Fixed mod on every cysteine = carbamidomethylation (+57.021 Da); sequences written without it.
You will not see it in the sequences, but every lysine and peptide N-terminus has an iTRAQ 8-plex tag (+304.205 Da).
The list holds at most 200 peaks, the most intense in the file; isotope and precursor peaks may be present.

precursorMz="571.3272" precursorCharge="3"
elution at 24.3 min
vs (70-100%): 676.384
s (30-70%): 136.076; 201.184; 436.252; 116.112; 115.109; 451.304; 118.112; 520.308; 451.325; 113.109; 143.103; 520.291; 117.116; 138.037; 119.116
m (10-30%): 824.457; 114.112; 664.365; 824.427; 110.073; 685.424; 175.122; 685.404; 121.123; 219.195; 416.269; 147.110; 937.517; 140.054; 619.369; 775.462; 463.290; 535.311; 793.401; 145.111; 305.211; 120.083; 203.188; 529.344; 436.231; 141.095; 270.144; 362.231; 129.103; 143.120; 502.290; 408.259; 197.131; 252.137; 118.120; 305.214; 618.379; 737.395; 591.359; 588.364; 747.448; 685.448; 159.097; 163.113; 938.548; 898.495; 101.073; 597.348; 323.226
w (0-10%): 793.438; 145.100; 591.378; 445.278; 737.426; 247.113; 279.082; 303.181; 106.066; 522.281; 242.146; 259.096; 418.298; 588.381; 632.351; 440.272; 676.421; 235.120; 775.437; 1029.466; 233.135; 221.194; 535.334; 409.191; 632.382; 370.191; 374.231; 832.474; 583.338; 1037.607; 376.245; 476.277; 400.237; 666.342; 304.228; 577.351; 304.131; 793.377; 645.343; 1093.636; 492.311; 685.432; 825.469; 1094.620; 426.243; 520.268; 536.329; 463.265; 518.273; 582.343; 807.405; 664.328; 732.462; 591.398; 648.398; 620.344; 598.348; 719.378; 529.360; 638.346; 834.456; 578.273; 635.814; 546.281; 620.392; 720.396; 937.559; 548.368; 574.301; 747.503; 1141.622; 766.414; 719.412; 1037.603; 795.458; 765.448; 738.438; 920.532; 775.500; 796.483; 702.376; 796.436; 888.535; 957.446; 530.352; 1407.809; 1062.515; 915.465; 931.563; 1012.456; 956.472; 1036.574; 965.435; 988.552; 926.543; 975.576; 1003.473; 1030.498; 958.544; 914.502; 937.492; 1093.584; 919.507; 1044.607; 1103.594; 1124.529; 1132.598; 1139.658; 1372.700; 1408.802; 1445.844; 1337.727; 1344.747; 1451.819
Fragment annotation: 116.112 reporter, 115.109 reporter, 118.112 reporter, 113.109 reporter, 117.116 reporter, 119.116 reporter, 114.112 reporter, 824.427 y7, 175.122 y1, 937.517 y8, 619.369 b3, 775.462 b5, 436.231 y3, 118.120 reporter, 305.214 cleaved tag, 737.395 y6, 591.378 a3, 418.298 b1, 807.405 y7-NH3, 719.378 y6-H2O, 975.576 b7, 958.544 b7-NH3, 919.507 y8-H2O
Shortlist:
1. ISNVGLSTSINFR | fair, 70%
Measured neutral mass: 1710.960 Da

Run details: Organism of origin: Arachis hypogaea. Sample details: run type: fraction series; material: shell; extract: high-pH reversed-phase peptide fraction; itraq channels: mixed treatment conditions. Digest: trypsin. What were the spectra measured on? TripleTOF 5600.